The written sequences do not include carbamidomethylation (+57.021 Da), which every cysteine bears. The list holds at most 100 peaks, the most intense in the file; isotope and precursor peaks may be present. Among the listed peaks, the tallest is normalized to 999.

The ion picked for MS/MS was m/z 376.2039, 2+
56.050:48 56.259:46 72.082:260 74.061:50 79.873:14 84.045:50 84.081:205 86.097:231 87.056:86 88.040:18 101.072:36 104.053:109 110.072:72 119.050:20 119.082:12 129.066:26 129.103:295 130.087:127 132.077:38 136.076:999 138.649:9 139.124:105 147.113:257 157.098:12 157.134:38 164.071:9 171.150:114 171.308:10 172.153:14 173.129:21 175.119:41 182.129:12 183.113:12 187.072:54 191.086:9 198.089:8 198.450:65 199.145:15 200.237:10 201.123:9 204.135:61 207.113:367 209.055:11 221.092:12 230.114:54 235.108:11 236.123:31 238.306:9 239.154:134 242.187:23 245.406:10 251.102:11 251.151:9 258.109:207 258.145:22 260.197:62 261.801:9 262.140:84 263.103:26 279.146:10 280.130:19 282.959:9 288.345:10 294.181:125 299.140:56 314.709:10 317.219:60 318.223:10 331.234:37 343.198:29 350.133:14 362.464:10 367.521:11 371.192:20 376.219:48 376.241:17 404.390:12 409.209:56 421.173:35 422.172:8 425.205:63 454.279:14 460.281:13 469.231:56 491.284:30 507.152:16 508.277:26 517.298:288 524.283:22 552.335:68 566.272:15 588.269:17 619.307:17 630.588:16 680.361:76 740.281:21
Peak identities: 147.113 y1; 260.197 y2; 331.234 y3; 460.281 y4; 517.298 y5; 680.361 y6; 235.108 b2; 421.173 b4; 129.103 y1-H2O; 130.087 y1-NH3; 242.187 y2-H2O; 207.113 a2; 187.072 GE internal; 221.092 YG internal; 258.109 GEA internal; 350.133 YGE internal; 371.192 GEAI internal; 84.045 Imm-E-H2O; 84.081 Imm-K-NH3; 86.097 Imm-L/I; 136.076 Imm-Y
Sequence: AYGEAIK (0.99)
PTMs: none
Elemental formula: C34H54N8O11
Monoisotopic mass: 750.3912 Da
Error: +2.7 ppm
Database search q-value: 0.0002
Source protein: Guanine nucleotide-binding protein subunit alpha (G4V734)
Protein positions: 102-108
Organism: Schistosoma mansoni
Stretches of unproven order: none

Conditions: The sample comes from Schistosoma mansoni. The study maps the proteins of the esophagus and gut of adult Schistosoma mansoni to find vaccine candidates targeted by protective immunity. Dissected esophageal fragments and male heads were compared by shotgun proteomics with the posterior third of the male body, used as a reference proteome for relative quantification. The proteins were cleaved with trypsin.